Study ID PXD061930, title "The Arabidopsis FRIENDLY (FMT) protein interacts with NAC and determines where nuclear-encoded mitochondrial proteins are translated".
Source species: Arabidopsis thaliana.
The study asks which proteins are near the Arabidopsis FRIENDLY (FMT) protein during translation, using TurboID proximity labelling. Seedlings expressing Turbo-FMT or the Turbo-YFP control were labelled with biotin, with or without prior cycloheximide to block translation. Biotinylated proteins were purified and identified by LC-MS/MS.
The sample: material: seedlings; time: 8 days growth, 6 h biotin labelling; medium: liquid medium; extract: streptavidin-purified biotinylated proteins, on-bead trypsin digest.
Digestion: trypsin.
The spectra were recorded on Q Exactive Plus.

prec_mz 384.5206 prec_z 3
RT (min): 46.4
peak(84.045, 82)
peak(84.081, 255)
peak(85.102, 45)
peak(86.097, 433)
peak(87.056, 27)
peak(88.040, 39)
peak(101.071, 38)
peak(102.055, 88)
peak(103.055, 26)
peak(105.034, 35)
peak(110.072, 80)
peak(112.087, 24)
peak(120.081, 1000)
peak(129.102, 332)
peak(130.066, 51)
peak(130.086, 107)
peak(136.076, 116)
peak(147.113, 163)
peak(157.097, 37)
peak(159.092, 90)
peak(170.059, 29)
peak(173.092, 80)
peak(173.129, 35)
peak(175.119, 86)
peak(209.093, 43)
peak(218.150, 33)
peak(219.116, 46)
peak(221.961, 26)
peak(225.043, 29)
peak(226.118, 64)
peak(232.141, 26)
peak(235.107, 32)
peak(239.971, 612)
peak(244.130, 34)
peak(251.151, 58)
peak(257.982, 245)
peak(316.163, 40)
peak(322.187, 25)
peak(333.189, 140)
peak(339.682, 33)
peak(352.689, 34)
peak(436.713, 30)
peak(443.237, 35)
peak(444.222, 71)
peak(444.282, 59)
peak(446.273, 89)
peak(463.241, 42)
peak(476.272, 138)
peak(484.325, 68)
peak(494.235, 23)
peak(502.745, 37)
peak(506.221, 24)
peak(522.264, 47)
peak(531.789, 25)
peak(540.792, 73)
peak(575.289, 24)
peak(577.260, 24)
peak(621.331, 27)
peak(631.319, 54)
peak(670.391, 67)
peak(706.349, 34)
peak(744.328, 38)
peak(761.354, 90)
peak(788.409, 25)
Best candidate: FDKDANQWK (very likely) / FDKEGNQWK (long shot)
Modified residues: none
Calculated monoisotopic mass: 1150.5407 Da
Bonds covered: 6 of 8
Precursor neutral mass: 1150.540 Da
Stretches of unproven order: D2-K3, N6-Q7
Peak labels under the best match:
- 147.113: y(1)
- 333.189: y(2)
- 575.289: y(4)
- 761.354: y(6)
- 502.745: y(8)(2+)
- 506.221: b(4)
- 577.260: b(5)
- 129.102: y(1)-18
- 130.086: y(1)-17
- 316.163: y(2)-17
- 443.237: y(3)-18
- 444.222: y(3)-17
- 744.328: y(6)-17
- 436.713: y(7)-17(2+)
- 494.235: y(8)-17(2+)
- 235.107: a(2)
- 84.045: imm. Q-17
- 84.081: imm. K-17
- 87.056: imm. N
- 88.040: imm. D
- 101.071: imm. Q
- 120.081: imm. F
- 159.092: imm. W